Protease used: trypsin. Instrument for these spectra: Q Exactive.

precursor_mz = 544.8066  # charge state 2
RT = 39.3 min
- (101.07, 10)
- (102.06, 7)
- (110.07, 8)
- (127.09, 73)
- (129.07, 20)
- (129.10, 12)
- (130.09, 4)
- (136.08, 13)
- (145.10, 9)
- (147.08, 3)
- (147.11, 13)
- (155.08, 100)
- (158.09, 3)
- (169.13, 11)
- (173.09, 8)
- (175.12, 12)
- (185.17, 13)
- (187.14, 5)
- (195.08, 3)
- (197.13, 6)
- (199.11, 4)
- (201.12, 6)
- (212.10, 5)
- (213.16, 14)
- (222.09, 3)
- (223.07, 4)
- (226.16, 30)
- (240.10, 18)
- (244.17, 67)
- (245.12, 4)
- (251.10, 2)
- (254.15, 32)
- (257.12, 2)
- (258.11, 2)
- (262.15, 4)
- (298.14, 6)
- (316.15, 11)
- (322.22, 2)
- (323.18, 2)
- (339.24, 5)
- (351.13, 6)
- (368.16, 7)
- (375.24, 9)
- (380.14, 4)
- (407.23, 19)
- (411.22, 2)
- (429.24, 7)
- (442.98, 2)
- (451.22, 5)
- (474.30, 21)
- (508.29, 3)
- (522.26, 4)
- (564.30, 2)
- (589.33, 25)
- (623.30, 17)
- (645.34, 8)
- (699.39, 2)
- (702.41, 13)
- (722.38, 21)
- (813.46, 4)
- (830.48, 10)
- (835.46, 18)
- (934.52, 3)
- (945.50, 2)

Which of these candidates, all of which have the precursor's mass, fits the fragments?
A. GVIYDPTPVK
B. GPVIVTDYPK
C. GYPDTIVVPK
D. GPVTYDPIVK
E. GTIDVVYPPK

Candidate B. Matched b and y ions per candidate: 1 for A, 10 for B, 2 for C, 5 for D and 3 for E.

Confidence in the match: almost certain, 99%
Annotation:
155.08 b2
127.09 a2
244.17 y2
254.15 b3
226.16 a3
722.38 y6
407.23 y3
835.46 y7
623.30 y5
213.16 int VI
185.17 int VI-28
136.08 imm. Y
147.11 y1
129.10 y1-18
169.13 int PV-28
316.15 int VTD
197.13 int PV
201.12 int VT
298.14 int VTD-18
130.09 y1-17
380.14 int TDY
522.26 y4
934.52 y8
Apparently also in the isolation window: EQQLDVLSR (2+, m/z 544.29): y1 175.12, b2 258.11, y2 262.15, y3 375.24, y4 474.30, y5 589.33, y6 702.41, y7 830.48